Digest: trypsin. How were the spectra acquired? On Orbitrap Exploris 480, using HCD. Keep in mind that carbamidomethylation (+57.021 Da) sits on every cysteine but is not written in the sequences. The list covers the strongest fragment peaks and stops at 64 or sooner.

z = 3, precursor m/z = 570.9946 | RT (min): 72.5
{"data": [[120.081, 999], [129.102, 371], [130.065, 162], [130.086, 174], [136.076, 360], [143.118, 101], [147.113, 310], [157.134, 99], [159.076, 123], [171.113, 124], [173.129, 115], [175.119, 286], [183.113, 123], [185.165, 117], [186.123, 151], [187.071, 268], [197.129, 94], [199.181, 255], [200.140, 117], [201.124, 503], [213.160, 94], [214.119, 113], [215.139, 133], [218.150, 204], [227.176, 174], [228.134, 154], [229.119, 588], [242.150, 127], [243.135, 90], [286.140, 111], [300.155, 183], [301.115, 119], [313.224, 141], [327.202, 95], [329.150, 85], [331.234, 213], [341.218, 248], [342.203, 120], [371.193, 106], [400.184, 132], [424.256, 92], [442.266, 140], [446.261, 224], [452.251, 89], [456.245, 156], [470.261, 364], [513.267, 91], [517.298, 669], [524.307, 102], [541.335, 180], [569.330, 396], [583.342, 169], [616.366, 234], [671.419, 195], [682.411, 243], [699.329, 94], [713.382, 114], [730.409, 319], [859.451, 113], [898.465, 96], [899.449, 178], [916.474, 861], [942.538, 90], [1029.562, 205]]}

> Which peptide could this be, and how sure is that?
VELAGVLLGENVADLAK
Probability correct: 99%

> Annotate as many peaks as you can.
129.10 is y1-H2O; 130.09 is y1-NH3; 143.12 is internal LG-CO; 147.11 is y1; 159.08 is internal GE-CO; 171.11 is internal LG; 185.17 is internal VL-CO; 186.12 is internal NV-CO; 187.07 is internal GE; 199.18 is internal LL-CO; 200.14 is y2-H2O; 201.12 is a2; 213.16 is internal VL; 214.12 is internal NV; 215.14 is internal EL-CO; 218.15 is y2; 227.18 is internal LL; 228.13 is internal AGV; 229.12 is b2; 242.15 is internal LAG; 243.14 is internal EL; 286.14 is internal VAD; 300.16 is internal LGE; 301.12 is internal GEN; 313.22 is y3-H2O; 331.23 is y3; 341.22 is internal LAGV; 342.20 is b3; 371.19 is internal ELAG; 400.18 is internal GENV; 442.27 is a5; 446.26 is y4; 452.25 is b5-H2O; 470.26 is b5; 517.30 is y5; 541.34 is a6; 569.33 is b6; 616.37 is y6; 682.41 is b7; 713.38 is y7-NH3; 730.41 is y7; 859.45 is y8; 898.47 is y9-H2O; 899.45 is y9-NH3; 916.47 is y9; 1029.56 is y10

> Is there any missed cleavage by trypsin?
No missed sites.